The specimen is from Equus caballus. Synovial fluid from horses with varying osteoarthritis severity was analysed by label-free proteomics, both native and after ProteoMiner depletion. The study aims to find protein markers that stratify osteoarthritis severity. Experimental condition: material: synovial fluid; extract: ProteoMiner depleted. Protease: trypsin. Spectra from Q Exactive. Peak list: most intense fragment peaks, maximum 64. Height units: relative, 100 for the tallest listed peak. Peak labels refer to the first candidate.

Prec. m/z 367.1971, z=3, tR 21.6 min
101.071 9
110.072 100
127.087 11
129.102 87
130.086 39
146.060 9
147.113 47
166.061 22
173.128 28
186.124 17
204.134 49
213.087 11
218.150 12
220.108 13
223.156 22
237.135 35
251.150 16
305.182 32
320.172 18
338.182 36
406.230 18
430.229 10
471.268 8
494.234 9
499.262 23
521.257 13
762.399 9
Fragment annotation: imm Q (101.071), imm H (110.072), y1-H2O (129.102), y1-NH3 (130.086), y1 (147.113), a2 (173.128), y2-H2O (186.124), y2 (204.134), int. HI-CO (223.156), int. VH (237.135), int. HI (251.150), y3 (305.182), b3-H2O (320.172), b3 (338.182), y4 (406.230), int. HIQD (494.234), y5 (521.257), y7 (762.399)
Possible sequences:
* TVHIQDTTGK [confident, 99%]
Error: +2.3 ppm; Share of listed intensity explained: 83%; Backbone bonds with an ion: 6 of 9; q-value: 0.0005; From protein: Fibrinogen gamma chain (FGG, F6W2Y1); Residues: 168-177; Neutral mass: 1098.569 Da